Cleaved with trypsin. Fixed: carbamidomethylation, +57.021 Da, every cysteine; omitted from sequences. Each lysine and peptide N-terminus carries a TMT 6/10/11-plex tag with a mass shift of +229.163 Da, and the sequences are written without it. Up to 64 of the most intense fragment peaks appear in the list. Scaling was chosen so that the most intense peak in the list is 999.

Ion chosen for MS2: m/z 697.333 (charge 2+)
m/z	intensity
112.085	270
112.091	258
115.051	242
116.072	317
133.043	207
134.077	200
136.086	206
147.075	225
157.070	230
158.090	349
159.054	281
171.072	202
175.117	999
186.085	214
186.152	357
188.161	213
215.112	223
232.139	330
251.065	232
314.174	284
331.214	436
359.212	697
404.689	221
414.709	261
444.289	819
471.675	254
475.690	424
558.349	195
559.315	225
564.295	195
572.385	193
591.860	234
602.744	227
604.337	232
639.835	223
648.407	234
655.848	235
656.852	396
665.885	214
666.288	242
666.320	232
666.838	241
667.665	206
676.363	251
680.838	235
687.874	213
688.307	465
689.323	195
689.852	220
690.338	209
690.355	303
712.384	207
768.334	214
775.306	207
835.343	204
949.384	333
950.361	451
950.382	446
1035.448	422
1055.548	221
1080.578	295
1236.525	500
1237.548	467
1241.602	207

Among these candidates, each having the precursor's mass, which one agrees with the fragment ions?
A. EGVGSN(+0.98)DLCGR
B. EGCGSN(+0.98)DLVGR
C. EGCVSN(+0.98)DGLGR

B = EGCGSN(+0.98)DLVGR.

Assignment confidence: 0.95
Interpreted peaks:
mz,ion
175.117,y1+
232.139,y2+
331.214,y3+
444.289,y4+
559.315,y5+
1035.448,y10+
359.212,b1+
835.343,b6+
950.382,b7+
158.090,y1-NH3+
215.112,y2-NH3+
112.085,imm R-NH3
133.043,imm C(cam)